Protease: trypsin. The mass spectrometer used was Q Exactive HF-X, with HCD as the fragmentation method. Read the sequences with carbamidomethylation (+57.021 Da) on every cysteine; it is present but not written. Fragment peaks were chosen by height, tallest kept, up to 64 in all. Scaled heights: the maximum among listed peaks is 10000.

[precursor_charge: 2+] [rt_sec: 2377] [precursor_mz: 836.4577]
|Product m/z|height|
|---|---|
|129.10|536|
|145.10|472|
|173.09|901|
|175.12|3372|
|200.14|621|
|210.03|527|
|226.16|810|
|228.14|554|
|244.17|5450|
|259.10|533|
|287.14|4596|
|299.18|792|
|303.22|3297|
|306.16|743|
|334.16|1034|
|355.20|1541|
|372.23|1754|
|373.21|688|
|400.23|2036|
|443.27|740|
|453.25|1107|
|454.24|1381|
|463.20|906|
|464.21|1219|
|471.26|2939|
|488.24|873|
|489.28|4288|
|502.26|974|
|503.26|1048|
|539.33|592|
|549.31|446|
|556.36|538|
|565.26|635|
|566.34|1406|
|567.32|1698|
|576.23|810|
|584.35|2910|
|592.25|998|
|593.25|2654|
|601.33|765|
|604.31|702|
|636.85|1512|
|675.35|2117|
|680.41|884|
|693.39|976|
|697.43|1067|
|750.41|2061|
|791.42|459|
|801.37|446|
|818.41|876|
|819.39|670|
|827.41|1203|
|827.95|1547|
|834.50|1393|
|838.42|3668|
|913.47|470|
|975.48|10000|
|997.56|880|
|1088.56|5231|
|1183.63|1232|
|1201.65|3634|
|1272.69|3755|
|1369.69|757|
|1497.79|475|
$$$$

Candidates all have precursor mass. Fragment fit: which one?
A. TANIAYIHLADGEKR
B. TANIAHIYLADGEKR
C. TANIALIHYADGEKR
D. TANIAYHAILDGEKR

Chosen: C (TANIALIHYADGEKR). Matched b and y fragment ions: 18 for A, 18 for B, 25 for C and 16 for D.

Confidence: high, 99%
Labelled peaks:
mz,ion
175.12,y1
303.22,y2
489.28,y4
604.31,y5
675.35,y6
838.42,y7
975.48,y8
488.24,y8^2+
1088.56,y9
1201.65,y10
601.33,y10^2+
1272.69,y11
636.85,y11^2+
693.39,y12^2+
750.41,y13^2+
173.09,b2
287.14,b3
400.23,b4
471.26,b5
584.35,b6
697.43,b7
834.50,b8
997.56,b9
1183.63,b11
1369.69,b13
1497.79,b14
453.25,b5-18
454.24,b5-17
566.34,b6-18
567.32,b6-17
680.41,b7-17
145.10,a2
372.23,a4
443.27,a5
556.36,a6
827.95,precursor-17^2+
200.14,int NI-28
228.14,int NI
299.18,int ANI